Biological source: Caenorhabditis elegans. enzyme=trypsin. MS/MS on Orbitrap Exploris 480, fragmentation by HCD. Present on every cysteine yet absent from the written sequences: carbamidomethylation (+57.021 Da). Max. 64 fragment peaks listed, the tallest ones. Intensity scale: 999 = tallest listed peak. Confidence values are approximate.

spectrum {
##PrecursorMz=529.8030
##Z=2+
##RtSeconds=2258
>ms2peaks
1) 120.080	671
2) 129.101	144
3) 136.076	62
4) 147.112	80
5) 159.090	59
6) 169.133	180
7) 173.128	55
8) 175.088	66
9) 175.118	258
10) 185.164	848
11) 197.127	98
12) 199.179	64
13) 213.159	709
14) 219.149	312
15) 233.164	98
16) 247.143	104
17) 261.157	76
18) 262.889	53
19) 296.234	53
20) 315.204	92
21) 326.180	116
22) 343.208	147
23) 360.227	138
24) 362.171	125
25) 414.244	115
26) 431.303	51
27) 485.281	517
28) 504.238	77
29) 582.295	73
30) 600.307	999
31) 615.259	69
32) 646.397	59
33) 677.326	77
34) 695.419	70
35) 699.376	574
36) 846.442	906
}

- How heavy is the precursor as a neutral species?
  1057.591 Da = 2 × (m/z − 1.00728).

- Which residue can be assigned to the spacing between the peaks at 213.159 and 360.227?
  The match is phenylalanine (F): gap 147.068, residue mass 147.068.

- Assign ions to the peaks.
  * 120.080 = imm F
* 175.118 = y1
* 185.164 = a2
* 213.159 = b2
* 219.149 = int FV-CO
* 233.164 = int LF-CO
* 247.143 = int FV
* 261.157 = int LF
* 326.180 = y3-NH3
* 343.208 = y3
* 360.227 = b3
* 362.171 = int FVD
* 414.244 = y4
* 485.281 = y5
* 582.295 = y6-H2O
* 600.307 = y6
* 699.376 = y7
* 846.442 = y8

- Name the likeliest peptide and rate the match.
  VLFVDAAPAR
Certainty: firm

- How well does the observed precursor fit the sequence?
  That is an error of -0.5 ppm, since the calculated m/z is 529.8033.

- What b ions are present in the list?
  b2 and b3.